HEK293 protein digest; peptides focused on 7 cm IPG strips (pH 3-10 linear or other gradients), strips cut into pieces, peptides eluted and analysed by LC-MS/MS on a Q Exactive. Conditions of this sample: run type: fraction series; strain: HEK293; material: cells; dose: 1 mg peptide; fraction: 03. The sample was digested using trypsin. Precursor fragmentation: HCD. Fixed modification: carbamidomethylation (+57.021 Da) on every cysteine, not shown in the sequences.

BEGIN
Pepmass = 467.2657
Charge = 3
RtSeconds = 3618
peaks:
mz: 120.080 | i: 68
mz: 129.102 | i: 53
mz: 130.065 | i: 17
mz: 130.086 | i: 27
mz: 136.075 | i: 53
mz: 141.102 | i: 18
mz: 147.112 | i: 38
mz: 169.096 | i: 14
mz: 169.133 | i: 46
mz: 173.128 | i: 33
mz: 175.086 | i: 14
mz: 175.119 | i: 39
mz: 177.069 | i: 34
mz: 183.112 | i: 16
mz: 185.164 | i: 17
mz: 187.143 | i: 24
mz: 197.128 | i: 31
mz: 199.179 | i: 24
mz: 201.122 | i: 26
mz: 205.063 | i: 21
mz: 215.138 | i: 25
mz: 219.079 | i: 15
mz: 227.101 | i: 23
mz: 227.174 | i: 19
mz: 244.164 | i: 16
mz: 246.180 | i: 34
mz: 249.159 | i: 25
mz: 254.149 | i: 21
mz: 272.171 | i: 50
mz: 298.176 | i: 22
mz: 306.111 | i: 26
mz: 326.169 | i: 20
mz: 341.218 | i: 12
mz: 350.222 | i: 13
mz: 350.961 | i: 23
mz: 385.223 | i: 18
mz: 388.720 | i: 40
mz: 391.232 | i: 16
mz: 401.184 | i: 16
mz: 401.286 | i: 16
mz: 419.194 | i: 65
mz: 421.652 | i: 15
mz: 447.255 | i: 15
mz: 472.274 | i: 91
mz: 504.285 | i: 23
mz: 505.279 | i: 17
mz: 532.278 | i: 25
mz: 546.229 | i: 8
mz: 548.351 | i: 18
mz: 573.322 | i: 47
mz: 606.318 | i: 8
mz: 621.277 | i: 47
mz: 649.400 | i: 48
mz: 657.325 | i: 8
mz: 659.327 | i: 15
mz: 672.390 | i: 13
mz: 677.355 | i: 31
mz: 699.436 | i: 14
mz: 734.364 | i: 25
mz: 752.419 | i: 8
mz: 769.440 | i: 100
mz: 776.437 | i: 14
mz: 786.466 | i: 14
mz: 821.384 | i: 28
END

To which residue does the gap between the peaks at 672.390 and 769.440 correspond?
Spacing 97.050 -> proline (P), residue mass 97.053.

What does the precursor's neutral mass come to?
(m/z − 1.00728) × 3 = 1398.775 Da.

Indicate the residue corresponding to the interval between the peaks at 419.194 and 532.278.
Gap 113.084: leucine or isoleucine (L/I), residue mass 113.084.

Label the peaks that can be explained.
ion	m/z
y1 +K	147.112
y2 +V	246.180
y4 +PE	472.274
y5 +T	573.322
y6 +V	672.390
y7 +P	769.440
y7(2+)	385.223
b2 +LS	201.122
b4 +AM(ox)	419.194
b5 +L	532.278
y1-H2O	129.102
y1-NH3	130.086
y7-NH3	752.419
b2-H2O	183.112
b3-H2O	254.149
b4-H2O	401.184
a2	173.128
a3	244.164
a5	504.285
internal-PVT	298.176
internal-SAM(ox)	306.111
internal-PEV	326.169

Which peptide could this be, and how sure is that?
LSAM(ox)LVPVTPEVK
Est. probability: 0.99
Also possible: -